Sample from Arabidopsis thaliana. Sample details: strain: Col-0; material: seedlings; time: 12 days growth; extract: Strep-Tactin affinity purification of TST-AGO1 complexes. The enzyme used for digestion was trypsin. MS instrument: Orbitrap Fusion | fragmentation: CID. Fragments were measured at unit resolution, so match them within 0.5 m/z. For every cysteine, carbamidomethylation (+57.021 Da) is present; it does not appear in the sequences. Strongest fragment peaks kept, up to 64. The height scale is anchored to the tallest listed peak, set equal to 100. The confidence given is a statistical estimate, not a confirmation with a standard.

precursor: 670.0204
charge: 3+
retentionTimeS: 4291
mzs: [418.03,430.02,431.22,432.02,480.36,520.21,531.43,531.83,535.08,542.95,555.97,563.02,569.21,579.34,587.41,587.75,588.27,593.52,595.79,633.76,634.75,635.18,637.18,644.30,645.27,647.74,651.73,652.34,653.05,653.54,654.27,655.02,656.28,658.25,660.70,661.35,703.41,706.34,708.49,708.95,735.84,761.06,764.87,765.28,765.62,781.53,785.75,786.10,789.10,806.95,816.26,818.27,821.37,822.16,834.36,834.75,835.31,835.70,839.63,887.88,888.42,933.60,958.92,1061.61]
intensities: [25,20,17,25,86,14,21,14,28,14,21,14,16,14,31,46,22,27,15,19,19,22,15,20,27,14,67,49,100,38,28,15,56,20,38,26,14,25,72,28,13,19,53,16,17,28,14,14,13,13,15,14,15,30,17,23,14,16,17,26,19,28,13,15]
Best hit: CSDLTELQQVQILFVSK
Estimated confidence: good
Modifications: only the fixed ones
Calculated mass: 2007.0347 Da
Mass error: +2.3 ppm
Backbone bonds with an ion: 5 of 16
Order not fixed by the main ion series: C1-Q8, Q11-I12, F14-K17
Marked peaks:
- y4, 480.36
- y9++, 531.43
- b10++, 587.75
- y5, 593.52
- b11++ or y11++, 651.73
- b6 or y6, 706.34
- b12++, 708.49
- b13++, 764.87
- y7, 834.75
- y8, 933.60
- y9, 1061.61